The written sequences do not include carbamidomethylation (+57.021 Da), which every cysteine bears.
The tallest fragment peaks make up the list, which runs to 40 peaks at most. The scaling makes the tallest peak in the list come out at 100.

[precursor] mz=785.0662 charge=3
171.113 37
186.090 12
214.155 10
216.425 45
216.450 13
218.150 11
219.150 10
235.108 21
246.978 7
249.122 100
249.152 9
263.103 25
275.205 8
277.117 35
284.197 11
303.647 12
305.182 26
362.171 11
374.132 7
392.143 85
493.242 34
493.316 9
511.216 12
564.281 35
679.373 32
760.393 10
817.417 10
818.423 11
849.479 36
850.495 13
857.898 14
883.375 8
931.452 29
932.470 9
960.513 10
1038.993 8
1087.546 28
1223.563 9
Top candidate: VALYYDKSSDYAQGIADAFKK
Probability: 0.90
Calculated mass: 2352.1638 Da | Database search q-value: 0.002 | Protein match: ABC transporter substrate-binding protein (IGS65_000420, A0AAX1K2I9) | Neutral mass: 2352.177 Da | Order not shown by the fragments: V1-A2, Y4-Q13, G14-I15, A16-D17, A18-F19
Explained peaks: 171.113 b2+; 275.205 y2+; 284.197 b3+; 493.316 y4+; 679.373 y6+; 849.479 y8+; 960.513 y9-NH3+
Apparently also in the isolation window: FEDFVFNDNHGVNGPVAGMSAK, 3+, precursor 784.69. Ions: 218.150 y2+; 277.117 b2+; 305.182 y3+; 392.143 b3+; 493.242 y5+; 564.281 y6+; 817.417 y9+

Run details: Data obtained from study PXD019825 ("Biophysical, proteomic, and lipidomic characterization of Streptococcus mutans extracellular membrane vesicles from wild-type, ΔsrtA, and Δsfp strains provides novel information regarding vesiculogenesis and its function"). Organism: Streptococcus mutans serotype C. Experimental condition: material: cytoplasmic membrane; medium: Terleckyj defined medium; genotype: sfp deletion. Cleavage enzyme: trypsin. Recorded on Q Exactive HF.